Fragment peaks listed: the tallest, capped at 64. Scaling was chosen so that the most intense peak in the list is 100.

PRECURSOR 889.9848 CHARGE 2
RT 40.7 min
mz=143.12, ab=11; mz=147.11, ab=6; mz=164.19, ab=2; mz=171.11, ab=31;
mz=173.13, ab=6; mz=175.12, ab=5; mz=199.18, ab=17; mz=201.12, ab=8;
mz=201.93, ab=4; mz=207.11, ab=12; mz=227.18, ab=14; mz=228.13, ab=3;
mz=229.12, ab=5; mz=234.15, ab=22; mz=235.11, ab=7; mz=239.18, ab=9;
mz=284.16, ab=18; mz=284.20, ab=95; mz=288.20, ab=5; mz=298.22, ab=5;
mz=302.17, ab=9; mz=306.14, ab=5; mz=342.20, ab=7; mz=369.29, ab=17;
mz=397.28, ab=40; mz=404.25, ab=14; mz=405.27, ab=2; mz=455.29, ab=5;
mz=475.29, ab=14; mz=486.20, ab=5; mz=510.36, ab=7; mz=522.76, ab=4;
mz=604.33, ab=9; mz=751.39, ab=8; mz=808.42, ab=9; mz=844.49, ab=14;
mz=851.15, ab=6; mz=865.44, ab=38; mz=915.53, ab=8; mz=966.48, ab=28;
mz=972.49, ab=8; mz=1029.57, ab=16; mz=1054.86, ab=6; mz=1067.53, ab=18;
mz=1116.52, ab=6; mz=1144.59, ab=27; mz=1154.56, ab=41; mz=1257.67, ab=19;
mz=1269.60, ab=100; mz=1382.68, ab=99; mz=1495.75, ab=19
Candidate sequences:
1. AVLIIDSTTGGFEAGISK | 0.99
Modified residues: none
Formula: C79H131N19O27
Matched intensity: 77%
Cleavage: one end was not made by the enzyme
Order taken from the database: A1-V2, G15-I16
Assigned peaks: 143.12: a2 | 147.11: y1 | 171.11: b2 | 173.13: int. IS-CO | 199.18: int. LI-CO | 201.12: int. IS | 227.18: int. LI | 229.12: int. ID | 234.15: y2 | 284.20: b3 | 342.20: int. IID | 369.29: a4 | 397.28: b4 | 404.25: y4 | 455.29: int. LIID | 475.29: y5 | 510.36: b5 | 604.33: y6 | 751.39: y7 | 808.42: y8 | 865.44: y9 | 966.48: y10 | 1067.53: y11 | 1154.56: y12 | 1269.60: y13 | 1382.68: y14 | 1495.75: y15

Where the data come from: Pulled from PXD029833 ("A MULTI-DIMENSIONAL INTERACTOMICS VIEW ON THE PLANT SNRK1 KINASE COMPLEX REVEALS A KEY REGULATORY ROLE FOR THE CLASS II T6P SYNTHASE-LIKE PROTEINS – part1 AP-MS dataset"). The biological source of the sample is Arabidopsis thaliana. Digested with trypsin.